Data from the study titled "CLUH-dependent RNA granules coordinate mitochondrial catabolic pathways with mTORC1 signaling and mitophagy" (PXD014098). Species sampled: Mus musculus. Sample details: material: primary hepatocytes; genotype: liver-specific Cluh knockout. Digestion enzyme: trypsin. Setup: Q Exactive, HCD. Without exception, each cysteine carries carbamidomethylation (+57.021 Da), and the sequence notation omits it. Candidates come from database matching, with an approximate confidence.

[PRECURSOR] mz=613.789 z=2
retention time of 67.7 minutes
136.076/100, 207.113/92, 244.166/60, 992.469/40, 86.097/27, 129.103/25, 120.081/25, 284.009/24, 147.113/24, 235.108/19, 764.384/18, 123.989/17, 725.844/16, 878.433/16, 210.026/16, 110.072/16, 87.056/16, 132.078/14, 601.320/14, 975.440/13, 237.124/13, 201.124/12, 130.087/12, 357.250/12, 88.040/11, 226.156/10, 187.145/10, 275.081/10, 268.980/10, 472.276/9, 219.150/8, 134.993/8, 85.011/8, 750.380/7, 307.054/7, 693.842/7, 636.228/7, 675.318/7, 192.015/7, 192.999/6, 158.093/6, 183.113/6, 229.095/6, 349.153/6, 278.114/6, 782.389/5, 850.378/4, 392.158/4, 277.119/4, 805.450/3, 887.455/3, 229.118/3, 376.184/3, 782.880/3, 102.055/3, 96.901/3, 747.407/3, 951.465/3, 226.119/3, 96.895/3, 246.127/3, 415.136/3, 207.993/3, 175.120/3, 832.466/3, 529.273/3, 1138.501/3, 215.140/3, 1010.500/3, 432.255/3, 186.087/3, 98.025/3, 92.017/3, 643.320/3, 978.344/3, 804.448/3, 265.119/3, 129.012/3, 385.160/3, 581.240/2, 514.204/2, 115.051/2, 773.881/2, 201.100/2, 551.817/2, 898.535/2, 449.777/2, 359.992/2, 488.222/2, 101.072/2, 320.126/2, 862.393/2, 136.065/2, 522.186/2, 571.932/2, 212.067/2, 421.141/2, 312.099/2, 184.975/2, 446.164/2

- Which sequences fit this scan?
  AYNNYEDLPK (prob. 0.99)

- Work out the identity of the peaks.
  {"y1": 147.113, "y2": 244.166, "y3": 357.250, "y4": 472.276, "y5": 601.320, "y6": 764.384, "y7": 878.433, "y8": 992.469, "b2": 235.108, "b3": 349.153, "y1-H2O": 129.103, "y1-NH3": 130.087, "y2-H2O": 226.156, "y8-NH3": 975.440, "y8-NH3^2": 488.222, "y9-NH3": 1138.501, "b4-NH3": 446.164, "a2": 207.113, "internal NN-CO": 201.100, "internal DL-CO": 201.124, "internal NN": 229.095, "internal DL": 229.118, "internal YN": 278.114, "internal YNN": 392.158, "internal NYED": 522.186, "L/I immonium": 86.097, "N immonium": 87.056, "D immonium": 88.040, "E immonium": 102.055, "Y immonium": 136.076}

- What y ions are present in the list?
  y1, y2, y3, y4, y5, y6, y7 and y8.

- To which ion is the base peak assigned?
  The signal at m/z 136.076 corresponds to Y immonium, namely the immonium ion of tyrosine.

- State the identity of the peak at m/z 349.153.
  The ion b3 gives the peak at m/z 349.153; it corresponds to the first 3 residues (AYN), charge 1+.